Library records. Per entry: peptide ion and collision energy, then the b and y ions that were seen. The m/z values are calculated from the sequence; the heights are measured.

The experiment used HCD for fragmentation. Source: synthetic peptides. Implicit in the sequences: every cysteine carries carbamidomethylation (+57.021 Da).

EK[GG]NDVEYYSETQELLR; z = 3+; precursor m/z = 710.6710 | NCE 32
175.119	21	y1
288.203	21	y2
372.188	8	b2
380.222	2	y6^2
401.287	17	y3
415.188	2	b6^2
486.231	2	b3
496.720	2	b7^2
530.330	28	y4
601.258	6	b4
658.388	31	y5
700.326	9	b5
759.436	59	y6
829.369	30	b6
888.479	37	y7
975.511	100	y8
992.432	26	b7
1138.574	26	y9
1155.495	4	b8
1301.637	9	y10

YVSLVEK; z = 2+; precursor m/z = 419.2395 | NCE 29
147.113	8	y1
263.139	13	b2
276.155	22	y2
350.171	2	b3
375.224	17	y3
488.308	6	y4
575.340	100	y5
674.408	24	y6

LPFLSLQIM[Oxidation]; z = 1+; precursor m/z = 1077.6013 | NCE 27
166.053	6	y1
211.144	4	b2
279.137	20	y2
358.213	36	b3
407.196	15	y3
471.297	19	b4
520.280	12	y4
558.329	36	b5
607.312	11	y5
671.413	31	b6
720.396	9	y6
799.471	100	b7
912.555	49	b8
964.517	9	y8

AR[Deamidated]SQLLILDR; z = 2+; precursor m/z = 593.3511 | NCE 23
175.119	10	y1
229.130	40	b2
290.146	12	y2
403.230	38	y3
444.220	6	b4
479.290	11	y8^2
516.314	38	y4
557.304	8	b5
557.833	8	y9^2
629.398	50	y5
670.388	3	b6
742.482	50	y6
783.472	4	b7
870.541	16	y7
896.556	1	b8
957.573	100	y8
1011.583	2	b9

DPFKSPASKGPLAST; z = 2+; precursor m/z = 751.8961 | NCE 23
213.087	3	b2
360.155	9	b3
488.250	15	b4
545.293	4	y6
572.322	7	y12^2
575.282	13	b5
613.332	7	b12^2
645.856	11	y13^2
648.851	22	b13^2
673.388	2	y7
692.367	16	b14^2
694.383	100	y14^2
743.372	25	b7
760.420	2	y8
830.404	2	b8
928.510	16	y10
958.499	3	b9
1015.521	16	b10
1143.637	2	y12

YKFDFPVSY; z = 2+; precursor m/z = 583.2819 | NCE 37
182.081	100	y1
269.113	72	y2
292.166	12	b2
351.168	2	b5^2
399.695	3	b6^2
439.234	7	b3
465.234	7	y4
554.261	12	b4
612.303	2	y5
701.329	24	b5
798.382	4	b6
897.451	5	b7
984.483	1	b8
1002.493	1	y8

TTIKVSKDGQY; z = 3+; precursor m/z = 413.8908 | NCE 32
182.081	100	y1
203.103	52	b2
310.140	4	y2
367.161	16	y3
444.282	3	b4
462.743	36	y8^2
465.766	4	b9^2
482.188	4	y4
519.285	5	y9^2
543.350	9	b5
569.809	6	y10^2
610.283	21	y5
630.382	4	b6
697.315	62	y6
796.384	59	y7
924.479	36	y8

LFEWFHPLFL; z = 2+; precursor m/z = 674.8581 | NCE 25
132.102	11	y1
261.160	66	b2
279.170	26	y2
390.202	23	b3
479.235	3	b7^2
489.307	27	y4
535.777	6	b8^2
544.782	1	y8^2
576.282	6	b4
609.311	6	b9^2
618.316	6	y9^2
626.366	15	y5
723.350	3	b5
773.434	21	y6
860.409	12	b6
957.462	19	b7
959.514	46	y7
1070.546	32	b8
1088.556	100	y8
1217.614	11	b9
1235.625	24	y9

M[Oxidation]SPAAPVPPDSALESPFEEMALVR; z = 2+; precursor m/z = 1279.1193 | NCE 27
175.119	6	y1
235.075	6	b2
274.187	3	y2
332.127	3	b3
387.271	2	y3
403.165	17	b4
458.309	2	y4
474.202	51	b5
571.254	3	b6
589.349	2	y5
670.323	57	b7
718.392	2	y6
767.376	2	b8
847.434	1	y7
944.461	100	y17^2
979.455	2	b10
994.503	2	y8
1042.522	19	y19^2
1066.487	1	b11
1078.041	12	y20^2
1091.555	8	y9
1137.525	1	b12
1162.086	23	y22^2
1178.587	9	y10
1250.609	1	b13
1307.630	5	y11
1379.651	2	b14
1420.714	3	y12
1491.751	2	y13
1578.783	5	y14
1693.810	3	y15
1790.863	3	y16
1887.916	48	y17

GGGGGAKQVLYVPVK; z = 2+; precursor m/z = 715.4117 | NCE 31
147.113	24	y1
246.181	6	y2
286.115	2	b5
343.234	100	y3
357.152	6	b6
413.233	5	b10^2
442.302	12	y4
485.247	5	b7
494.764	5	b11^2
537.340	2	y9^2
544.298	3	b12^2
592.825	2	b13^2
605.366	5	y5
613.305	8	b8
629.880	1	y12^2
658.390	4	y13^2
686.901	2	y14^2
712.374	13	b9
718.450	6	y6
817.518	5	y7
825.458	16	b10
945.577	8	y8
988.521	23	b11
1073.672	5	y9
1087.589	47	b12
1283.711	3	b14

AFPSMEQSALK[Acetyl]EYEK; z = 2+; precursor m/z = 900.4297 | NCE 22
219.113	1	b2
439.219	2	y3
568.261	3	y4
663.281	1	b6
738.367	3	y5
791.377	100	y13^2
851.451	2	y6
864.911	2	y14^2
922.488	2	y7
1009.520	4	y8
1062.492	2	b10
1137.579	3	y9
1232.598	2	b11
1266.621	4	y10
1397.662	2	y11
1484.694	1	y12
1581.746	3	y13